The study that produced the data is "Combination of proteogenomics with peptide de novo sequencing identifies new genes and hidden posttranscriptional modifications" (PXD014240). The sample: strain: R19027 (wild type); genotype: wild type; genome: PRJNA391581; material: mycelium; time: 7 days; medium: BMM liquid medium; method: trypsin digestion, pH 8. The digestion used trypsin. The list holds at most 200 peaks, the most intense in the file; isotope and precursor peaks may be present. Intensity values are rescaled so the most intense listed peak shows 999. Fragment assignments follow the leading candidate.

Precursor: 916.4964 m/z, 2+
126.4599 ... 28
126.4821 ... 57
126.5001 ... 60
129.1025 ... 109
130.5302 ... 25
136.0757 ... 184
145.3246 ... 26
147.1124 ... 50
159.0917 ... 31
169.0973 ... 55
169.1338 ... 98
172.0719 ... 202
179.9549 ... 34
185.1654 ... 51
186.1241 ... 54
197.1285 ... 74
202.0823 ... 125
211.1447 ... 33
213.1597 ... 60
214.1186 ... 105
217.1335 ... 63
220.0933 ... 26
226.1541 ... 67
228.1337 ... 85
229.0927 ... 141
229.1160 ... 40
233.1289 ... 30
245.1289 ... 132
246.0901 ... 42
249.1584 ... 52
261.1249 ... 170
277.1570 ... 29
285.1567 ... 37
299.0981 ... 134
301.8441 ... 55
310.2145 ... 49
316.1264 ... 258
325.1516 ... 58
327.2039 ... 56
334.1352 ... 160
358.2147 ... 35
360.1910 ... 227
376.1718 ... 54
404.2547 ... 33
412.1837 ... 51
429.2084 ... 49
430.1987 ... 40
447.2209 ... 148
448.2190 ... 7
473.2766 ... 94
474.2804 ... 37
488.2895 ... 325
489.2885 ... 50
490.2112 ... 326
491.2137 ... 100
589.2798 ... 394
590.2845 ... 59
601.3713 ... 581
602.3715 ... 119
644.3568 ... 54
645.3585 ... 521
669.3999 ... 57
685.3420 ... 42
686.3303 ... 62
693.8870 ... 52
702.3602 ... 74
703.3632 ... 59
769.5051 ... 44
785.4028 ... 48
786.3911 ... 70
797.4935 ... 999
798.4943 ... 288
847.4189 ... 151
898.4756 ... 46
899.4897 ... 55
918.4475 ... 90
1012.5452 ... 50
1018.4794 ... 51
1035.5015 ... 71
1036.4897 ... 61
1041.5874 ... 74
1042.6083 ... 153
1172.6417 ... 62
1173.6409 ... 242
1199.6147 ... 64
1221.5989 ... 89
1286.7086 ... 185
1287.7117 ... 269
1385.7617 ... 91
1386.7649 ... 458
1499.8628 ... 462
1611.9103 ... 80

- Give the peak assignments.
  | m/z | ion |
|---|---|
| 220.0933 | y3 |
| 334.1352 | y4 |
| 447.2209 | y5 |
| 1035.5015 | y10 |
| 226.1541 | b2 |
| 488.2895 | b4 |
| 601.3713 | b5 |
| 797.4935 | b7 |
| 1172.6417 | b10 |
| 1286.7086 | b11 |
| 1385.7617 | b12 |
| 202.0823 | y3-H2O |
| 316.1264 | y4-H2O |
| 429.2084 | y5-H2O |
| 430.1987 | y5-NH3 |
| 1018.4794 | y10-NH3 |
| 229.0927 | int. NGG |
| 285.1567 | int. LNG |
| 310.2145 | int. VLP |
| 327.2039 | int. NVL |
| 360.1910 | int. PYV |
| 376.1718 | int. PFM |
| 473.2766 | int. PYVL |
| 490.2112 | int. PFMN |
| 589.2798 | int. PFMNV |
| 669.3999 | int. PYVLPV |
| 686.3303 | int. PVPFMN |
| 136.0757 | imm Y |
| 474.2804 | int. PYVL M+1 |
| 489.2885 | b4 M+1 |
| 491.2137 | int. PFMN M+1 |
| 590.2845 | int. PFMNV M+1 |
| 602.3715 | b5 M+1 |
| 798.4943 | b7 M+1 |
| 1287.7117 | b11 M+1 |

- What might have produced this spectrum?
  {"KPYVLPVPFMNVLNGGS": "almost certain"}

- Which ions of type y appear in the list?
  y3, y4, y5 and y10.

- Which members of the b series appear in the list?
  b2, b4, b5, b7, b10, b11 and b12.